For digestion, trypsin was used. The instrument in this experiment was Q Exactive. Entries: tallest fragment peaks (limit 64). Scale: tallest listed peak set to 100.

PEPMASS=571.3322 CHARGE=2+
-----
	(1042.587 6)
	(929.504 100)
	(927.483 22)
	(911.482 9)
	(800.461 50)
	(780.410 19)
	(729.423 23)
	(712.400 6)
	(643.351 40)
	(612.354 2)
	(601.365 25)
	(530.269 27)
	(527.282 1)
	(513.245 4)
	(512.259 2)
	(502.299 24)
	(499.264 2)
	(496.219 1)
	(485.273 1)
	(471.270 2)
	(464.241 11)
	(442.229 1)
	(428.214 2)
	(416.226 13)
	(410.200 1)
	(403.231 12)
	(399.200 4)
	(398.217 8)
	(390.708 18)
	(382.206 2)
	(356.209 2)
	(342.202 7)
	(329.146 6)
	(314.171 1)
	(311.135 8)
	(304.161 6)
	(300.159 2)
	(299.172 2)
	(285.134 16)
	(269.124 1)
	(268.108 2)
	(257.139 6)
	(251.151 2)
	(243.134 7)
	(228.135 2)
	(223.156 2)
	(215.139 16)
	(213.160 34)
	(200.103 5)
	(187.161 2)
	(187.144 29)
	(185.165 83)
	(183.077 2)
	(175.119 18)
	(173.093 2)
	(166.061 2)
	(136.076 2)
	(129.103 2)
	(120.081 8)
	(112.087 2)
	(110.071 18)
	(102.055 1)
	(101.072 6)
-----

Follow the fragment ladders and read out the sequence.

Precursor at m/z 571.3322 and 2+, hence neutral mass 1140.650 Da.

The y-ion series, read from the C-terminus, with a start of 19.018 (water plus a proton):
y1 175.119: +156.101 = R
y? 729.423: +554.304 = residues not identified by this step
y? 800.461: +71.038 = A
y? 929.504: +129.043 = E
y? 1042.587: +113.083 = L/I
Delta (MH+ - last y): 99.07 = V

b ions: N-terminus first, starting mass one proton (1.007):
b2 213.160: +212.153 = a gap that could be L/I + V
b3 342.202: +129.042 = E
b5 527.282: +185.080 = a gap that could be A + N, or G + Q

Given the precursor mass, the b ion at 527.282 and the y ion at 729.423 break bonds that are 114.04 apart: N
Given the precursor mass, the b ion at 527.282 and the y ion at 175.119 break bonds that are 440.26 apart: residues not identified by this step

Result: VLEAN[gap 440.26]R, incomplete where a mass is shown. L = Leu or Ile.

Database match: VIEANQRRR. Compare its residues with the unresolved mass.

440.26 Da is QRR, whose residues add up to 440.261.
The whole peptide comes to 1140.648 Da, against 1140.650 measured.

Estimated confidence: confident, 99%
Annotated peaks:
- 101.072: Q immonium
- 102.055: E immonium
- 112.087: R-NH3 immonium
- 175.119: y1
- 185.165: a2
- 213.160: b2
- 215.139: int IE-CO
- 243.134: int IE
- 314.171: int IEA
- 342.202: b3
- 428.214: int IEAN
- 527.282: b5
- 712.400: y5-NH3
- 729.423: y5
- 800.461: y6
- 929.504: y7
- 1042.587: y8